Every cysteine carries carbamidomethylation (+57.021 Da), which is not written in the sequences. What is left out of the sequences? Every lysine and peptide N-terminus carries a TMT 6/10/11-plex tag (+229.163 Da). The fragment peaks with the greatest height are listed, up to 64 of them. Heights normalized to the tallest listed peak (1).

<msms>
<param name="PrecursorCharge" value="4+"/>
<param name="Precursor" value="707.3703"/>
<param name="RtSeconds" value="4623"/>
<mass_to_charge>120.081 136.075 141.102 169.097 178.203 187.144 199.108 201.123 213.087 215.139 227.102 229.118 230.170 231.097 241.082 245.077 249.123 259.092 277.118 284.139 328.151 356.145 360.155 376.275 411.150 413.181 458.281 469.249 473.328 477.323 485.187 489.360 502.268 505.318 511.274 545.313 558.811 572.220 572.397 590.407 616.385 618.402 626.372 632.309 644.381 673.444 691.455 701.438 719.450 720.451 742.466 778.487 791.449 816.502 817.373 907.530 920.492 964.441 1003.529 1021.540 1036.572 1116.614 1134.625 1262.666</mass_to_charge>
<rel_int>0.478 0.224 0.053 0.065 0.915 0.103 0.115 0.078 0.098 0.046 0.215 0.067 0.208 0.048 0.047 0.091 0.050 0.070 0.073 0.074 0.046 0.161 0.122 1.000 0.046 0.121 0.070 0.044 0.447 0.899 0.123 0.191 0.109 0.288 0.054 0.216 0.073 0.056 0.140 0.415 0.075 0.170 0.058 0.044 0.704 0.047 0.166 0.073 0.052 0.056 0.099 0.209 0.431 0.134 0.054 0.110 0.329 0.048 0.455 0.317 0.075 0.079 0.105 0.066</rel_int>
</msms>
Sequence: VESVFETLVEDSPEEESTLTK, 99%
Measured neutral mass: 2825.452 Da
Stretches of unproven order: V1-E2, V9-S12, P13-E14
Fragment annotation:
* 120.081 = immonium F
* 187.144 = int. TL-CO
* 199.108 = int. PE-CO
* 201.123 = int. VE-CO
* 213.087 = int. ET-H2O
* 215.139 = int. TL
* 227.102 = int. PE
* 229.118 = int. VE
* 230.170 = cleaved tag
* 231.097 = int. ET
* 241.082 = int. EE-H2O
* 245.077 = int. ED
* 249.123 = int. FE-CO
* 259.092 = int. EE
* 277.118 = int. FE
* 356.145 = int. PEE
* 376.275 = y1
* 458.281 = b2
* 477.323 = y2
* 485.187 = int. PEEE
* 545.313 = b3
* 572.220 = int. PEEES
* 572.397 = y3-H2O
* 590.407 = y3
* 616.385 = a4
* 626.372 = b4-H2O
* 644.381 = b4
* 673.444 = y4-H2O
* 691.455 = y4
* 778.487 = y5
* 791.449 = b5
* 907.530 = y6
* 920.492 = b6
* 1003.529 = b7-H2O
* 1021.540 = b7
* 1036.572 = y7
* 1116.614 = b8-H2O
* 1134.625 = b8
* 1262.666 = y9

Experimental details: Organism: Mus musculus. Enzymatic digestion was performed using trypsin. Mass spectrometer: Orbitrap Fusion Lumos. Fragmentation method: HCD.